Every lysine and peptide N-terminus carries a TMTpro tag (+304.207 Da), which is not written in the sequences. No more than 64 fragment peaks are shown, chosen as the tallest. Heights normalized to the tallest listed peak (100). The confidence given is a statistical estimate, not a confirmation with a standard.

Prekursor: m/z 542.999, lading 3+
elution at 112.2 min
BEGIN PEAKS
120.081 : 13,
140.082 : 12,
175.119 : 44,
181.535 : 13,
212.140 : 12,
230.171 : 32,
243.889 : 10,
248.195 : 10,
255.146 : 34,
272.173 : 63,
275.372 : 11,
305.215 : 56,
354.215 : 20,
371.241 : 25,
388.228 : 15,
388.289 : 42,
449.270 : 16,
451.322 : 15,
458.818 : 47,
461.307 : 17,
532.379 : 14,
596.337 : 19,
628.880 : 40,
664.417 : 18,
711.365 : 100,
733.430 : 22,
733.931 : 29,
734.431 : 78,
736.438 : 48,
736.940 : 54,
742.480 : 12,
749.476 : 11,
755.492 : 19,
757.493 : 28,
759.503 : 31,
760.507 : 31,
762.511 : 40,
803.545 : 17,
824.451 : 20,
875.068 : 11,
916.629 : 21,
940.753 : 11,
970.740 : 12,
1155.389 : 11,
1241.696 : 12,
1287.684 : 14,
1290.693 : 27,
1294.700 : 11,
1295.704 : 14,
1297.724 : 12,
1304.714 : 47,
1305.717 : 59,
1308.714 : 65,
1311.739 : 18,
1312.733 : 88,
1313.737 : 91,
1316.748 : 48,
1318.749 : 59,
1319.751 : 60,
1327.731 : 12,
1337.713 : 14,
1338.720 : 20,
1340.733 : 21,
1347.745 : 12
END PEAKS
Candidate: SGFDIKVPR
Estimated probability: 99%
Formula: C62[13C]14H125N15[15N]4O19 | From protein: Cytoplasmic FMR1-interacting protein 1 (Cyfip1, Q7TMB8) | Position in protein: 541-549 | Organism: Mus musculus
Peak identities:
BEGIN PEAKS
120.081 : 13 <imm F>,
140.082 : 12 <?>,
175.119 : 44 <y1>,
181.535 : 13 <?>,
212.140 : 12 <?>,
230.171 : 32 <?>,
243.889 : 10 <?>,
248.195 : 10 <?>,
255.146 : 34 <y2-NH3>,
272.173 : 63 <y2>,
275.372 : 11 <?>,
305.215 : 56 <intact tag>,
354.215 : 20 <y3-NH3>,
371.241 : 25 <y3>,
388.228 : 15 <?>,
388.289 : 42 <?>,
449.270 : 16 <b2>,
451.322 : 15 <?>,
458.818 : 47 <y5++>,
461.307 : 17 <?>,
532.379 : 14 <?>,
596.337 : 19 <b3>,
628.880 : 40 <b6++>,
664.417 : 18 <?>,
711.365 : 100 <b4>,
733.430 : 22 <?>,
733.931 : 29 <?>,
734.431 : 78 <?>,
736.438 : 48 <?>,
736.940 : 54 <?>,
742.480 : 12 <?>,
749.476 : 11 <?>,
755.492 : 19 <?>,
757.493 : 28 <?>,
759.503 : 31 <?>,
760.507 : 31 <?>,
762.511 : 40 <?>,
803.545 : 17 <y4>,
824.451 : 20 <b5>,
875.068 : 11 <?>,
916.629 : 21 <y5>,
940.753 : 11 <?>,
970.740 : 12 <?>,
1155.389 : 11 <?>,
1241.696 : 12 <?>,
1287.684 : 14 <?>,
1290.693 : 27 <?>,
1294.700 : 11 <?>,
1295.704 : 14 <?>,
1297.724 : 12 <?>,
1304.714 : 47 <?>,
1305.717 : 59 <?>,
1308.714 : 65 <?>,
1311.739 : 18 <?>,
1312.733 : 88 <?>,
1313.737 : 91 <?>,
1316.748 : 48 <?>,
1318.749 : 59 <?>,
1319.751 : 60 <?>,
1327.731 : 12 <?>,
1337.713 : 14 <?>,
1338.720 : 20 <?>,
1340.733 : 21 <?>,
1347.745 : 12 <?>
END PEAKS

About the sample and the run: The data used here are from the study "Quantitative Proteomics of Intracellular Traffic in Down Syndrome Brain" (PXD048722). The sample was obtained from Mus musculus. The sample: strain: Ts65Dn x B6C3F1 offspring; material: cerebral cortex synaptic fraction; extract: Triton-insoluble synaptic fraction. Cleavage enzyme: trypsin. Analysis was carried out on Orbitrap Fusion.